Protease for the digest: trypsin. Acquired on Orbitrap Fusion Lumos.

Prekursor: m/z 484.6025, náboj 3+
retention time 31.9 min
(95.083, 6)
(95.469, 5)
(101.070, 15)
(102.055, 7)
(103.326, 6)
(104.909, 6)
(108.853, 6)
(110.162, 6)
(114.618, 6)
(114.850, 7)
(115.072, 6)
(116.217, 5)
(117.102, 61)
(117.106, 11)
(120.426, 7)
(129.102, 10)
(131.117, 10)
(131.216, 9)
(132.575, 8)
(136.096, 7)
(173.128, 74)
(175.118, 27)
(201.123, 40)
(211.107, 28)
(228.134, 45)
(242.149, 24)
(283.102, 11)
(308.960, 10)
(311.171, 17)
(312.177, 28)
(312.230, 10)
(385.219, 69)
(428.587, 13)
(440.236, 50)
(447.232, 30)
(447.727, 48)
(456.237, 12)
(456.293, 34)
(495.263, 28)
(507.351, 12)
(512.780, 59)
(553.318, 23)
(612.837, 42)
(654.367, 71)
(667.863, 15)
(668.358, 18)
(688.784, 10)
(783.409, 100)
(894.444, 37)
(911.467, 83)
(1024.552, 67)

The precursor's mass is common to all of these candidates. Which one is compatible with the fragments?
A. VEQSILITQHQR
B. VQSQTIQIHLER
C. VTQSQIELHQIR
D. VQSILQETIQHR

Option: D; peptide: VQSILQETIQHR.

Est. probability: 99%
Peak annotations: 101.070 [Q immonium], 102.055 [E immonium], 173.128 [int SI-CO], 175.118 [y1], 201.123 [int SI], 211.107 [b2-NH3], 228.134 [b2], 242.149 [int LQ], 312.177 [y2], 440.236 [y3], 447.232 [y7-H2O²⁺], 447.727 [y7-NH3²⁺], 456.237 [y7²⁺], 512.780 [y8²⁺], 553.318 [y4], 612.837 [y10²⁺], 654.367 [y5], 667.863 [y11-H2O²⁺], 668.358 [y11-NH3²⁺], 783.409 [y6], 894.444 [y7-NH3], 911.467 [y7], 1024.552 [y8]